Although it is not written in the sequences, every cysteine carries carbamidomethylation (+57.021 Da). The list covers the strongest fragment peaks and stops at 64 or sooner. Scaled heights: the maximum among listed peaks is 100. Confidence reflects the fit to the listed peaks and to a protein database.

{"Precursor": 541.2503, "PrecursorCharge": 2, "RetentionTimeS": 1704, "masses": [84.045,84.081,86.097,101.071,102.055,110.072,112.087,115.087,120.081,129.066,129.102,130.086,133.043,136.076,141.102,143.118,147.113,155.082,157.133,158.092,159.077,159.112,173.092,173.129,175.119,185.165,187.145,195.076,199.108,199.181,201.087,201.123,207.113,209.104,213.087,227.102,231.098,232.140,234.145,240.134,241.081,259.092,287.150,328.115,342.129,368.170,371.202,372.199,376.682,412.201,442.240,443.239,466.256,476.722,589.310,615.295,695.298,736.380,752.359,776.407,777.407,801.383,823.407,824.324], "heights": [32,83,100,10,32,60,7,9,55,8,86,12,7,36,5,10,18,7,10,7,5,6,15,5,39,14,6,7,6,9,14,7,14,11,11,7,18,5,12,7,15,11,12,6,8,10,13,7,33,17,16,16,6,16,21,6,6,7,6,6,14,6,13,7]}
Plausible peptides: {"EESFFAHSK": "99%"}
Modifications: none
Calculated monoisotopic mass: 1080.4876 Da
Error: -1.5 ppm
Backbone bonds with an ion: 8 of 8
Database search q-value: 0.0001
Source protein: Purine hydroxylase alpha subunit apoprotein (Moth_1226, Q2RJ49)
Protein positions: 266-274
Species: Moorella thermoacetica
Neutral mass: 1080.486 Da
Stretches of unproven order: none
Fragment assignments: 147.113 = y1, 234.145 = y2, 371.202 = y3, 442.240 = y4, 589.310 = y5, 736.380 = y6, 823.407 = y7, 412.201 = y7++, 476.722 = y8++, 259.092 = b2, 129.102 = y1-H2O, 130.086 = y1-NH3, 241.081 = b2-H2O, 328.115 = b3-H2O, 102.055 = a1, 231.098 = a2, 84.045 = imm. E-H2O, 84.081 = imm. K-NH3, 110.072 = imm. H, 120.081 = imm. F

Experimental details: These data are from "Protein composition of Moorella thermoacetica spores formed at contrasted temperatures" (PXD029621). Source organism: Moorella thermoacetica ATCC 39073. Digestion of the proteins employed trypsin. These are HCD spectra acquired on Exactive Plus.